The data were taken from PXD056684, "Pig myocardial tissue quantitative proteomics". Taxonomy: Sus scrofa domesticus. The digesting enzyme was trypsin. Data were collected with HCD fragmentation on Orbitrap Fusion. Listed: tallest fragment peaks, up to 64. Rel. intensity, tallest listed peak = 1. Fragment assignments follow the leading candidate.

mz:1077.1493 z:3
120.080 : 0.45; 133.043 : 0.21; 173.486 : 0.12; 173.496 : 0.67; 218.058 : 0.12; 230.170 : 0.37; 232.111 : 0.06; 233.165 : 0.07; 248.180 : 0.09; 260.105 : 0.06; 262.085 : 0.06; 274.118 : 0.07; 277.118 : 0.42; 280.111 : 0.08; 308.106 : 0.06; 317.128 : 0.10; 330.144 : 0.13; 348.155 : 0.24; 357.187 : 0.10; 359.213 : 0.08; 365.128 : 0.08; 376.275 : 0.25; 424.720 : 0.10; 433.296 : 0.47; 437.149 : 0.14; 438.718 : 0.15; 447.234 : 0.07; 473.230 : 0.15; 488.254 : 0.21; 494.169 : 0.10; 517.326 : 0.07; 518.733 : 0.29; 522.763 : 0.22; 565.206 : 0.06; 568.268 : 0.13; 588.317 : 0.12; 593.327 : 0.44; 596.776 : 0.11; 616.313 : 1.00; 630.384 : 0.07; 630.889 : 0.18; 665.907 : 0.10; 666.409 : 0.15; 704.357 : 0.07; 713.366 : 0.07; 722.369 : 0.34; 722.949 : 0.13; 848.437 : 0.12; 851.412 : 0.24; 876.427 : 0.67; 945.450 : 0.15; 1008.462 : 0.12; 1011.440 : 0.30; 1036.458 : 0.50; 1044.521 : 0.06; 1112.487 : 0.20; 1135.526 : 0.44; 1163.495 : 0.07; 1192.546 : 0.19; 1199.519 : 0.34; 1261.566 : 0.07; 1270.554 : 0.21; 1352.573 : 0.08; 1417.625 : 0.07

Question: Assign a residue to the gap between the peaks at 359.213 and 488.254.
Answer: The gap equals 129.041 and corresponds to glutamate (E), which has a residue mass of 129.043.

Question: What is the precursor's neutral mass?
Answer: Mass (neutral) 3228.426 Da, computed as (m/z − 1.00728) × 3.

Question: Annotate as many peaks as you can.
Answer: [(376.275, "y1 +K[TMT6plex]"), (433.296, "y2 +G"), (593.327, "y3 +C[Carbamidomethyl]"), (722.369, "y4 +E"), (851.412, "y5 +E"), (1011.440, "y6 +C[Carbamidomethyl]"), (1112.487, "y7 +T"), (1199.519, "y8 +S"), (1270.554, "y9 +A"), (1417.625, "y10 +F"), (359.213, "b1 +[TMT6plex]-E"), (488.254, "b2 +E"), (616.313, "b3 +Q"), (713.366, "b4 +P"), (876.427, "b5 +Y"), (1036.458, "b6 +C[Carbamidomethyl]"), (1135.526, "b7 +V"), (1192.546, "b8 +G"), (1352.573, "b9 +C[Carbamidomethyl]"), (704.357, "y4-18"), (588.317, "a3"), (848.437, "a5"), (1008.462, "a6"), (218.058, "internal GC[Carbamidomethyl]"), (232.111, "internal C[Carbamidomethyl]V-28"), (260.105, "internal C[Carbamidomethyl]V"), (262.085, "internal TC[Carbamidomethyl]"), (277.118, "internal FE"), (280.111, "internal C[Carbamidomethyl]F-28"), (308.106, "internal C[Carbamidomethyl]F"), (317.128, "internal C[Carbamidomethyl]VG"), (330.144, "internal FEA-18"), (348.155, "internal FEA"), (365.128, "internal GC[Carbamidomethyl]F"), (437.149, "internal C[Carbamidomethyl]FE"), (494.169, "internal GC[Carbamidomethyl]FE"), (120.080, "F immonium"), (133.043, "C(cam) immonium"), (230.170, "whole tag")]

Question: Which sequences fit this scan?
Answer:
1) [TMT6plex]-EEQPYC[Carbamidomethyl]VGC[Carbamidomethyl]FEALFASTC[Carbamidomethyl]EEC[Carbamidomethyl]GK[TMT6plex] (confidence 0.99)

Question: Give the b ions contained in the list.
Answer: b1, b2, b3, b4, b5, b6, b7, b8 and b9.